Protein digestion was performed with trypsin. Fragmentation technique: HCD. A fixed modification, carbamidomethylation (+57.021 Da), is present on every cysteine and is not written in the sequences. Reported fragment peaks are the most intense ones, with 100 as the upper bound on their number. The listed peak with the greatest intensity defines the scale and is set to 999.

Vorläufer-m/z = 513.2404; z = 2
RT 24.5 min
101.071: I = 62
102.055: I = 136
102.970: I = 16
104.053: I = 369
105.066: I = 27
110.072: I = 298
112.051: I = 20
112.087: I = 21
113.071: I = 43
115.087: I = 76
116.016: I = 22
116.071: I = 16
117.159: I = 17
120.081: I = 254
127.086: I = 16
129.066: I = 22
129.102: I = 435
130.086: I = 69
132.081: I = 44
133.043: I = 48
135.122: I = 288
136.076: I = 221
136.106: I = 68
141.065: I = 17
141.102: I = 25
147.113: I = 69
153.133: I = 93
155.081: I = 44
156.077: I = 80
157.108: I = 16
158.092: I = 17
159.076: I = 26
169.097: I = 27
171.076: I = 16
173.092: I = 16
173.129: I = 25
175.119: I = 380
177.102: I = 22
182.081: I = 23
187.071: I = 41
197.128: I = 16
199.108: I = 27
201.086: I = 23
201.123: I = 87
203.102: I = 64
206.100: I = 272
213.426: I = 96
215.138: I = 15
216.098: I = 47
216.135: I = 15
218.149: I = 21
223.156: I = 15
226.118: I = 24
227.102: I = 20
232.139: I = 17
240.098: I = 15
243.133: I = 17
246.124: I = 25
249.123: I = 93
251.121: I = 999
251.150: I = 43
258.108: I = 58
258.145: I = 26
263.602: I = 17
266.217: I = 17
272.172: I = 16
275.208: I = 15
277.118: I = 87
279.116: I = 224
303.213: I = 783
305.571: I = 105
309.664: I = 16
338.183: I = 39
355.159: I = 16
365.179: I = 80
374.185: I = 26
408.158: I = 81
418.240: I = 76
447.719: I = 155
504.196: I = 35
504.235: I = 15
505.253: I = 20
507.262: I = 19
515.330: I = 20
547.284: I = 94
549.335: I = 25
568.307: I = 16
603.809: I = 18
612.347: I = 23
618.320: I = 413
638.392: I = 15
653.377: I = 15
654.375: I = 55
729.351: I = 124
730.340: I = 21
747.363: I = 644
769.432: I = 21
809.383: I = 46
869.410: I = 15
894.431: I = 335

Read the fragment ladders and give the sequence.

The precursor ion at m/z 513.2404 carries charge 2+, so its neutral mass is 1024.466 Da.

y series, read from the C-terminus, starting from water plus a proton (19.018):
y1 175.119: +156.101 = R
y2 303.213: +128.094 = K
y3 418.240: +115.027 = D
y4 547.284: +129.044 = E
y5 618.320: +71.036 = A
y6 747.363: +129.043 = E
y7 894.431: +147.068 = F
MH+ minus the last y ion: 131.04 = M

b series, N-terminal residue first, counted from a proton (1.007):
b2 279.116: +278.109 = possibly D + Y, or F + M
b3 408.158: +129.042 = E

The matched peptide reads MFEAEDKR and has a calculated mass of 1024.465 Da.

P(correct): 99%
Interpreted peaks: 175.119 (y1 +R), 303.213 (y2 +K), 418.240 (y3 +D), 547.284 (y4 +E), 618.320 (y5 +A), 309.664 (y5(2+)), 747.363 (y6 +E), 374.185 (y6(2+)), 894.431 (y7 +F), 447.719 (y7(2+)), 279.116 (b2 +MF), 408.158 (b3 +E), 157.108 (y1-18), 158.092 (y1-17), 729.351 (y6-18), 730.340 (y6-17), 365.179 (y6-18(2+)), 251.121 (a2), 504.235 (prec-18(2+)), 173.092 (internal EA-28), 201.086 (internal EA), 249.123 (internal FE-28), 277.118 (internal FE), 102.055 (immonium E), 104.053 (immonium M), 112.087 (immonium R-17), 120.081 (immonium F)